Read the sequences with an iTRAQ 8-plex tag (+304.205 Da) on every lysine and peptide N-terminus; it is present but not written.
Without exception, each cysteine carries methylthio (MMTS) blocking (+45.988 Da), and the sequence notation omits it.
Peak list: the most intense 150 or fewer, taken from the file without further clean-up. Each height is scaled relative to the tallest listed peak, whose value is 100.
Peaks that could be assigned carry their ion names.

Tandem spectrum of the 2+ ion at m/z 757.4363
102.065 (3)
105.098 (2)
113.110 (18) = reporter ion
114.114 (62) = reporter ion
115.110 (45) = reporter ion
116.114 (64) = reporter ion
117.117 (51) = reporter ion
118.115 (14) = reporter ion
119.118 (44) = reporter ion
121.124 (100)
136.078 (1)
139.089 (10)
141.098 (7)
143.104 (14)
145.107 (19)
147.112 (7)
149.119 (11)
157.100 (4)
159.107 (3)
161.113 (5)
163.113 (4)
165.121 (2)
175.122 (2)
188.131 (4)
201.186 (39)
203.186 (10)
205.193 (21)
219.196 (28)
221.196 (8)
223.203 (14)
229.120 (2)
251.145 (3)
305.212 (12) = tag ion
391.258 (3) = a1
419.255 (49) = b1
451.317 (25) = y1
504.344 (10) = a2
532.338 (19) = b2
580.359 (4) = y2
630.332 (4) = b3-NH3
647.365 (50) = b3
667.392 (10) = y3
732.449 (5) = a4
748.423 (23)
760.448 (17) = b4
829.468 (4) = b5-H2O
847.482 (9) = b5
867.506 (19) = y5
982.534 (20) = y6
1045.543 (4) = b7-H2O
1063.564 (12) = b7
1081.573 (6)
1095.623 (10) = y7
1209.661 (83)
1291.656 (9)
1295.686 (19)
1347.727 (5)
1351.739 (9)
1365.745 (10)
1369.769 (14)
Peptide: NLDLSSEK
Posterior probability: 0.99
Mods: only the fixed ones | Precursor mass error: -1.9 ppm | Explained intensity: 54% | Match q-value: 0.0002 | Order not fixed by the main ion series: none

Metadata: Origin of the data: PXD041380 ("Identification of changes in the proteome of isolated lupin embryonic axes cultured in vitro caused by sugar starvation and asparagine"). The study's record names Lupinus albus and Lupinus mutabilis. The study asks how sugar starvation and asparagine feeding change the proteome of lupin embryonic axes, with a focus on lipid breakdown, peroxisomes and autophagy. Embryonic axes of white lupin and Andean lupin were isolated from imbibed seeds and cultured for 96 h in the dark on Heller medium with or without 60 mM sucrose, each with or without 35 mM asparagine. Proteins were compared by multiplexed iTRAQ labelling in three independent experiments. Sample details: material: embryonic axes; time: 96 h in vitro culture; medium: Heller medium. Digestion: trypsin. Spectra from Q Exactive.